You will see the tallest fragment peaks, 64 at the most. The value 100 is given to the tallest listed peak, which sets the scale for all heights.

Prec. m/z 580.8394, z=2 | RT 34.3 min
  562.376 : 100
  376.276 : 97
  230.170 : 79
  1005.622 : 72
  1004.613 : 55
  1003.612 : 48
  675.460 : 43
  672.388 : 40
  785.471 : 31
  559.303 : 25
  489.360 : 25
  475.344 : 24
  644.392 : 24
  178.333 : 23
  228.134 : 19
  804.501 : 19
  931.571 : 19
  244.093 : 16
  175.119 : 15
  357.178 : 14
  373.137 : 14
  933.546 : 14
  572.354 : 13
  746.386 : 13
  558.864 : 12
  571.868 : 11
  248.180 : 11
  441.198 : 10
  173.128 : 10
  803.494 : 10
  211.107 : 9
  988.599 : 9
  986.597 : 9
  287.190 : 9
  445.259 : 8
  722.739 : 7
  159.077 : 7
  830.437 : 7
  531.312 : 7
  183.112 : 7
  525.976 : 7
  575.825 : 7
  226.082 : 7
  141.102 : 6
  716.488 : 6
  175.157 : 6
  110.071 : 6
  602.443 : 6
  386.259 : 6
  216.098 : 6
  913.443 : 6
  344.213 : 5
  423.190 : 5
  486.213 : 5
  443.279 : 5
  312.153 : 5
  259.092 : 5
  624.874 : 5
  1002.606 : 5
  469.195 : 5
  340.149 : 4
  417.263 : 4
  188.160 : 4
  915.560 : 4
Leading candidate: INEEISVK[+229.1629]
Confidence in the match: confident, 99%
Modified residues: a TMT 6/10/11-plex tag on K8 | Precursor mass error: -0.8 ppm | Explained intensity: 40% | Bond coverage: 6 of 7 | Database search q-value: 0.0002 | Protein: Heterogeneous nuclear ribonucleoprotein U-like protein 1 (HNRNPUL1, Q9BUJ2) | Organism: Homo sapiens
Labelled peaks:
211.107 → b2-NH3
228.134 → b2
230.170 → cleaved tag
340.149 → b3-NH3
357.178 → b3
373.137 → int. NEE
376.276 → y1
469.195 → b4-NH3
475.344 → y2
562.376 → y3
675.460 → y4
804.501 → y5
933.546 → y6

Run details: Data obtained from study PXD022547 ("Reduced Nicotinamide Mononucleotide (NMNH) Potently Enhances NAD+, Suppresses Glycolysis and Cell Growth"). Organism(s): Homo sapiens. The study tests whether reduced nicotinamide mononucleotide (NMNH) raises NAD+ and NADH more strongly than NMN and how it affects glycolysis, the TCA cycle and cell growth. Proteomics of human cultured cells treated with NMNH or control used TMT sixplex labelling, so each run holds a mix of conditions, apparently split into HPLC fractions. Recorded for this sample: material: cultured cells. Enzyme: trypsin. Precursors were fragmented using HCD; instrument: Orbitrap Fusion Lumos.